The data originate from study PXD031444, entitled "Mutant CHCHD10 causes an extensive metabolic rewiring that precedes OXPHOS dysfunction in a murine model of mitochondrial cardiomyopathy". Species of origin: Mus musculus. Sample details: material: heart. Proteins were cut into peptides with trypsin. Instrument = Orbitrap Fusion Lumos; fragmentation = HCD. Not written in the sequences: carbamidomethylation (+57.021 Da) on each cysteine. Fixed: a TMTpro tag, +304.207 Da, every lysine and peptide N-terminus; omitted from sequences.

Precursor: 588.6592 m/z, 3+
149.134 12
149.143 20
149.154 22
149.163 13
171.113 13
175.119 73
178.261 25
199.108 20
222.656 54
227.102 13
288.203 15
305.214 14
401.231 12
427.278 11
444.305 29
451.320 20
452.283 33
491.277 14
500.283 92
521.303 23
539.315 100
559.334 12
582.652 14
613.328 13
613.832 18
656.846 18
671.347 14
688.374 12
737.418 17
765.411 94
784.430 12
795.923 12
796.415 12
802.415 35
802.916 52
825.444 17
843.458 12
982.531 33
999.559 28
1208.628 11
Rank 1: FSPEPTLEDIRR
Certainty: 0.99
Alternative assignments: none close
PTMs: only the fixed ones; Cleavages seen: 8 of 11; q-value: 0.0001; Protein match: dCTP pyrophosphatase 1 (Dctpp1, Q9QY93); Species: Mus musculus; Observed mass: 1762.956 Da
Fragment ions: 175.119 [y1], 444.305 [y3], 222.656 [y3(2+)], 559.334 [y4], 688.374 [y5], 401.231 [y6(2+)], 999.559 [y8], 500.283 [y8(2+)], 613.328 [y10(2+)], 656.846 [y11(2+)], 452.283 [b1], 539.315 [b2], 765.411 [b4], 427.278 [y3-NH3], 671.347 [y5-NH3], 784.430 [y6-NH3], 982.531 [y8-NH3], 491.277 [y8-H2O(2+)], 1208.628 [y10-NH3], 521.303 [b2-H2O], 737.418 [a4], 582.652 [prec-H2O(3+)], 171.113 [PT-CO internal], 199.108 [PT internal], 227.102 [PE internal], 305.214 [cleaved tag], 613.832 [y10(2+) M+1]